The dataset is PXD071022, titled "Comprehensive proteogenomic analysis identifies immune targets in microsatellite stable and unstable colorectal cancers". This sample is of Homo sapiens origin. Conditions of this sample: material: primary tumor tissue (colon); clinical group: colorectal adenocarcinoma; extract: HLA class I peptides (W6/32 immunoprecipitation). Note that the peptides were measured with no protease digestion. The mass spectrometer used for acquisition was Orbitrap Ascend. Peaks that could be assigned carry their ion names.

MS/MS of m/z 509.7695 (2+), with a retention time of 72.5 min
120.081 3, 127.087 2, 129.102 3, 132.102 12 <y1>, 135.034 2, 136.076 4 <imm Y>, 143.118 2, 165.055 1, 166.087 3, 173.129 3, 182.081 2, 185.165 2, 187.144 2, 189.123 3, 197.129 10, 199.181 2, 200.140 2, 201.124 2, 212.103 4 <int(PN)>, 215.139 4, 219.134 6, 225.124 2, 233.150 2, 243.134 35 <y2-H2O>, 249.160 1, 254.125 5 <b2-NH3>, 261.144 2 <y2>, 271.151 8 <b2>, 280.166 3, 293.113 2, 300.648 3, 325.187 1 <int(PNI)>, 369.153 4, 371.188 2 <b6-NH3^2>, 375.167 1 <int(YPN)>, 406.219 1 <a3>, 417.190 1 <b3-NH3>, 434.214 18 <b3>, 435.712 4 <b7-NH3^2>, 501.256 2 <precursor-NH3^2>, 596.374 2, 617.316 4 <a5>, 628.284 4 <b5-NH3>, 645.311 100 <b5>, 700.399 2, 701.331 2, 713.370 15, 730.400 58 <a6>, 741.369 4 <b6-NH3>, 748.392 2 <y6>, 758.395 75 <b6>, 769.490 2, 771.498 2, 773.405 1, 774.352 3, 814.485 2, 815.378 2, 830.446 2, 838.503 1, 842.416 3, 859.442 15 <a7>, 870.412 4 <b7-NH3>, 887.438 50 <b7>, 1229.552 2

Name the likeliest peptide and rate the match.
NRYPNIEL (0.99)

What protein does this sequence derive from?
U5 small nuclear ribonucleoprotein 200 kDa helicase (SNRNP200, O75643), residues 2012 to 2019.

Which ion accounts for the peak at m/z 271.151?
The ion at m/z 271.151 is b2, corresponding to the first 2 residues (NR), charge 1+.